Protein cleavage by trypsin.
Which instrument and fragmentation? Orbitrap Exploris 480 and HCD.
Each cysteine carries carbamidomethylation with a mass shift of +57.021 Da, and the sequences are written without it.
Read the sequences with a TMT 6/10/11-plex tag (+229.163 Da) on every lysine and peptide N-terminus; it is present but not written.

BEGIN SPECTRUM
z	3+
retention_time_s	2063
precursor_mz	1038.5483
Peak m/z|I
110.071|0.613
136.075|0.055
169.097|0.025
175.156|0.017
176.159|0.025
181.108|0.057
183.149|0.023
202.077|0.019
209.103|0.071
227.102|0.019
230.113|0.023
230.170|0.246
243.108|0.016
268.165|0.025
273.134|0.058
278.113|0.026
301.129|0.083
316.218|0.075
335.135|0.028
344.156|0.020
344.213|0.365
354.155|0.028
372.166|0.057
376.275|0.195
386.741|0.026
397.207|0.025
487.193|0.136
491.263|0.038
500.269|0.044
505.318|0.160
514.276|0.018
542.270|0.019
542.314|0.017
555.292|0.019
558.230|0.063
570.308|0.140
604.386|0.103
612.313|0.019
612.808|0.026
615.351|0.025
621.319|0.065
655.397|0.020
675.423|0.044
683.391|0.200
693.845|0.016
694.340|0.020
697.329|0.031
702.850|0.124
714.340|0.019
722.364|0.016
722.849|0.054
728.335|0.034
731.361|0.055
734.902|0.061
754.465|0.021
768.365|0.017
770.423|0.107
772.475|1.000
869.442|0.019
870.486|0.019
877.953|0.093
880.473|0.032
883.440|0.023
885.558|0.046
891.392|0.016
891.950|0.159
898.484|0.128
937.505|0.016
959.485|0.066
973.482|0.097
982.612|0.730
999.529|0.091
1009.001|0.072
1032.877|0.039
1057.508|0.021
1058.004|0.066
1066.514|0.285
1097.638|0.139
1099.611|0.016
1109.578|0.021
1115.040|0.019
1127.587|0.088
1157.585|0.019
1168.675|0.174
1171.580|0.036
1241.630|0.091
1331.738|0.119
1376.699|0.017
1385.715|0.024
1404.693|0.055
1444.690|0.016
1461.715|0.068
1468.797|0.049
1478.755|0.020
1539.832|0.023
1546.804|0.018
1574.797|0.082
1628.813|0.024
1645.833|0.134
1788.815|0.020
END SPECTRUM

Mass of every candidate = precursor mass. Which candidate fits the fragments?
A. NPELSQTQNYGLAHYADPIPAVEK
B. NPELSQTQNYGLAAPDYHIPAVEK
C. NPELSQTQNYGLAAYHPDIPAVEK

A - NPELSQTQNYGLAHYADPIPAVEK. In terms of matched b and y ions, the counts are 33 for A, 25 for B and 28 for C.

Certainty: very strong, 99%
Annotated peaks:
y1	376.275
y2	505.318
y3	604.386
y4	675.423
y5	772.475
y5^2	386.741
y6	885.558
y7	982.612
y8	1097.638
y9	1168.675
y10	1331.738
y11	1468.797
y11^2	734.902
y12	1539.832
y23^2	1385.715
b1	344.213
b3	570.308
b4	683.391
b5	770.423
b6	898.484
b7	999.529
b8	1127.587
b9	1241.630
b10	1404.693
b11	1461.715
b12	1574.797
b13	1645.833
b14^2	891.950
b15^2	973.482
b16^2	1009.001
b17^2	1066.514
b18^2	1115.040
b19^2	1171.580
y5-H2O	754.465
y23-H2O^2	1376.699
b6-H2O	880.473
b8-H2O	1109.578
b11-NH3	1444.690
b13-NH3	1628.813
b14-NH3^2	883.440
b17-H2O^2	1057.508
b17-NH3^2	1058.004
a1	316.218
a3	542.314
a4	655.397
a6	870.486
a12	1546.804
parent-NH3^3	1032.877
internal-PA	169.097
internal-AH-CO	181.108
internal-AH	209.103
internal-PE	227.102
internal-QT	230.113
internal-QN	243.108
internal-PAV	268.165
internal-HY-CO	273.134
internal-NY	278.113
internal-HY	301.129
internal-NYG	335.135
internal-TQN	344.156
internal-AHY	372.166
internal-ADPI	397.207
internal-HYAD	487.193
imm H	110.071
imm Y	136.075
tag ion	230.170